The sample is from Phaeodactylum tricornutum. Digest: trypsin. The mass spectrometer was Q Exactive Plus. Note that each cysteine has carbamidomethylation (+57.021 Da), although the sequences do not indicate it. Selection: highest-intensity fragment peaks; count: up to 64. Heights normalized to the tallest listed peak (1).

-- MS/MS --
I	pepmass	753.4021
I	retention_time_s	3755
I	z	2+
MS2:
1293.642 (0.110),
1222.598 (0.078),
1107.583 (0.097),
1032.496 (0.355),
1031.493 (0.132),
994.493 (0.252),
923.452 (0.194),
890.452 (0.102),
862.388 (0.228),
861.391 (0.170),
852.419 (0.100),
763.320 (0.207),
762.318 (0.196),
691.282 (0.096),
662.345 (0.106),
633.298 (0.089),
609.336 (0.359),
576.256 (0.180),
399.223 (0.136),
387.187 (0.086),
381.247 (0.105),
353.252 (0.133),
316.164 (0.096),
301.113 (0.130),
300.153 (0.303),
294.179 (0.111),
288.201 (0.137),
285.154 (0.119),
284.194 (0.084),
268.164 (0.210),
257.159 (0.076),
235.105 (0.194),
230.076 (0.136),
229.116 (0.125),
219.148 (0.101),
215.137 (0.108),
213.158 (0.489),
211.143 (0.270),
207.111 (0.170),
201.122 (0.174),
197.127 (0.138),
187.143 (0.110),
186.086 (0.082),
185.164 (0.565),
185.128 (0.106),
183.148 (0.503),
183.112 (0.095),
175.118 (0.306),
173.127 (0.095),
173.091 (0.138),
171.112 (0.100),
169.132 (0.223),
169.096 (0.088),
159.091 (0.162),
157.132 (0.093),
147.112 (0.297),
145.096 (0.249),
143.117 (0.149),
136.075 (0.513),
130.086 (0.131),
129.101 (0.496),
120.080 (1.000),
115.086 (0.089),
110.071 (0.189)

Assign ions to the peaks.
120.080 = immonium F | 185.164 = a2+ | 129.101 = y1-H2O+ | 213.158 = b2+ | 609.336 = y5+ | 300.153 = internal LAD | 147.112 = y1+ | 994.493 = y9+ | 923.452 = y8+ | 399.223 = b4+ | 130.086 = y1-NH3+ | 294.179 = y2+ | 1293.642 = y12+ | 852.419 = y7+ | 1107.583 = y10+ | 316.164 = internal PFA | 284.194 = b3+ | 1222.598 = y11+

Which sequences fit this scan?
#1 VLADLAANEPFAFK (99%)

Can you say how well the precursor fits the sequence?
-1.9 ppm, based on a calculated m/z of 753.4036.